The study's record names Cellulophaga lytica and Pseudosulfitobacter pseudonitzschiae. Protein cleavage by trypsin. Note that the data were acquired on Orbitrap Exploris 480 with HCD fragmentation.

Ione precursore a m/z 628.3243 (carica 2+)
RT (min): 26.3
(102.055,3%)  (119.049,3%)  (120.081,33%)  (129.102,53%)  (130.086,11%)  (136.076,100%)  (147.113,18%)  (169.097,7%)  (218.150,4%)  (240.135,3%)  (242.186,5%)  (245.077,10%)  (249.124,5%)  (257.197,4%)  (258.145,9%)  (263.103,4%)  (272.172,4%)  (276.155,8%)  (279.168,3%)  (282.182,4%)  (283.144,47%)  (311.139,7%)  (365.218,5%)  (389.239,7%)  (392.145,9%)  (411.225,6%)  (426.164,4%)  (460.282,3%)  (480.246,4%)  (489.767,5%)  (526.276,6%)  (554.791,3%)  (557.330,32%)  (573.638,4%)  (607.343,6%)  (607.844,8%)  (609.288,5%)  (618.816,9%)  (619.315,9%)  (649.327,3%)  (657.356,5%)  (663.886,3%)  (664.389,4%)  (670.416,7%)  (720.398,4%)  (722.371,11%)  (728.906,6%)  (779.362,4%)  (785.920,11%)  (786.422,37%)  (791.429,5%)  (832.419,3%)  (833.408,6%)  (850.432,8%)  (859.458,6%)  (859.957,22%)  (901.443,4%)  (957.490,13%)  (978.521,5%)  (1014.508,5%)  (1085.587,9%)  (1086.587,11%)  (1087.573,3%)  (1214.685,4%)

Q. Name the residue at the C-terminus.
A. It is lysine (K).

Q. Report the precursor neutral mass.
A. The m/z less the proton mass (1.00728), all multiplied by 2, is 1254.634 Da.

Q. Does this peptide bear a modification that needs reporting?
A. Modifications to report: none.

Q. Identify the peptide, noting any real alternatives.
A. FGPYALWHHK (90%); else EFKQLEDFAK selected as M+1 (5%)
The fragments do not clearly separate these candidates.

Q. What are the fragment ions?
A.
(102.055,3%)[unknown]  (119.049,3%)[unknown]  (120.081,33%)[F immonium]  (129.102,53%)[y1-18]  (130.086,11%)[y1-17]  (136.076,100%)[Y immonium]  (147.113,18%)[y1]  (169.097,7%)[unknown]  (218.150,4%)[unknown]  (240.135,3%)[unknown]  (242.186,5%)[unknown]  (245.077,10%)[unknown]  (249.124,5%)[unknown]  (257.197,4%)[unknown]  (258.145,9%)[unknown]  (263.103,4%)[unknown]  (272.172,4%)[unknown]  (276.155,8%)[unknown]  (279.168,3%)[unknown]  (282.182,4%)[unknown]  (283.144,47%)[unknown]  (311.139,7%)[unknown]  (365.218,5%)[unknown]  (389.239,7%)[unknown]  (392.145,9%)[unknown]  (411.225,6%)[unknown]  (426.164,4%)[unknown]  (460.282,3%)[unknown]  (480.246,4%)[unknown]  (489.767,5%)[unknown]  (526.276,6%)[y8(2+)]  (554.791,3%)[y9(2+)]  (557.330,32%)[unknown]  (573.638,4%)[unknown]  (607.343,6%)[unknown]  (607.844,8%)[unknown]  (609.288,5%)[unknown]  (618.816,9%)[unknown]  (619.315,9%)[precursor-18(2+)]  (649.327,3%)[b6]  (657.356,5%)[unknown]  (663.886,3%)[unknown]  (664.389,4%)[unknown]  (670.416,7%)[unknown]  (720.398,4%)[y5]  (722.371,11%)[unknown]  (728.906,6%)[unknown]  (779.362,4%)[unknown]  (785.920,11%)[unknown]  (786.422,37%)[unknown]  (791.429,5%)[y6]  (832.419,3%)[unknown]  (833.408,6%)[unknown]  (850.432,8%)[unknown]  (859.458,6%)[unknown]  (859.957,22%)[unknown]  (901.443,4%)[unknown]  (957.490,13%)[unknown]  (978.521,5%)[unknown]  (1014.508,5%)[unknown]  (1085.587,9%)[unknown]  (1086.587,11%)[unknown]  (1087.573,3%)[unknown]  (1214.685,4%)[unknown]
Further peaks fit a co-eluting peptide: YFDEIKKGDDIPALEK/3 at m/z 627.66, with 276.155 [y2], 311.139 [b2], 389.239 [y3], 426.164 [b3], 557.330 [y5], 670.416 [y6], 957.490 [y9], 1085.587 [y10]